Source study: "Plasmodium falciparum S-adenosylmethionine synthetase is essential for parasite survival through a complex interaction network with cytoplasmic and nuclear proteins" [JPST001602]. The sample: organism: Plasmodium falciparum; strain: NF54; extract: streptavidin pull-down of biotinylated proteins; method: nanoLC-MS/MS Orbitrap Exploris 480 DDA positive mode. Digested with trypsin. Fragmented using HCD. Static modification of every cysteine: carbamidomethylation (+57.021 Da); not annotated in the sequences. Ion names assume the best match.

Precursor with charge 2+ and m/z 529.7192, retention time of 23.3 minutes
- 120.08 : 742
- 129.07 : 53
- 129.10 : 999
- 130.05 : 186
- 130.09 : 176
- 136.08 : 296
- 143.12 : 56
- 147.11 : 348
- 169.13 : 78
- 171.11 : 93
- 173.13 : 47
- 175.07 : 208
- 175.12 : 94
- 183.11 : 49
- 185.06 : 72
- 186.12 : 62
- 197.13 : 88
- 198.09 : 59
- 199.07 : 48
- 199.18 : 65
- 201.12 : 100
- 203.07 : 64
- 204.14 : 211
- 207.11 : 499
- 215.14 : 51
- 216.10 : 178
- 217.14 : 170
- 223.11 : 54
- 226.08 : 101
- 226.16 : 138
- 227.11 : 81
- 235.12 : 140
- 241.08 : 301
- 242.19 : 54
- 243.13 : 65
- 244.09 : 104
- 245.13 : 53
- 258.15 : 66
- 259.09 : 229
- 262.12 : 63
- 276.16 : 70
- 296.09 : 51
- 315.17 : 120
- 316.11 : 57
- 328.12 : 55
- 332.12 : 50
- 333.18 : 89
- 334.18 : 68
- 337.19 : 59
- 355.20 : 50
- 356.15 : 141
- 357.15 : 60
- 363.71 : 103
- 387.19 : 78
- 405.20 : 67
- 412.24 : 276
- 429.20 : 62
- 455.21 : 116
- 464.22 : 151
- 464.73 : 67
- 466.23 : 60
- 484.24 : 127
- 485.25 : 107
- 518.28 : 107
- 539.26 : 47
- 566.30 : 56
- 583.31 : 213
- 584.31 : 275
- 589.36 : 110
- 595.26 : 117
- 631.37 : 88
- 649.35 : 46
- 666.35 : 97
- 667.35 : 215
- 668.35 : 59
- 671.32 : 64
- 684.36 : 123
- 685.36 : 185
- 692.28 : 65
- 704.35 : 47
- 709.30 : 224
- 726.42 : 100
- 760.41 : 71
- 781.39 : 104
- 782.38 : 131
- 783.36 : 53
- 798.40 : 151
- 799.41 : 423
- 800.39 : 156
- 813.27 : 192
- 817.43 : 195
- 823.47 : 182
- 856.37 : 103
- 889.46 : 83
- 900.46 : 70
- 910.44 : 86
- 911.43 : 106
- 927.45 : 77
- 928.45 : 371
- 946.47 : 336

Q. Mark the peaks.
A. 147.11: y1+ +K, 204.14: y2+ +G, 464.22: y4+ +ME, 595.26: y5+ +M, 709.30: y6+ +N, 856.37: y7+ +F, 203.07: b2+ +DS, 129.10: y1-H2O+, 130.09: y1-NH3+, 186.12: y2-H2O+, 315.17: y3-H2O+, 692.28: y6-NH3+, 185.06: b2-H2O+, 332.12: b3-H2O+, 175.07: a2+, 120.08: imm F

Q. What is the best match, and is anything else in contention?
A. DSFNMMEGK
Chance of being right: 99%

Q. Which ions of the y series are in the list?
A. y1, y2, y4, y5, y6 and y7.

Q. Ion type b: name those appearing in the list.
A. b2.

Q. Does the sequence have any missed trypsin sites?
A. No site was missed.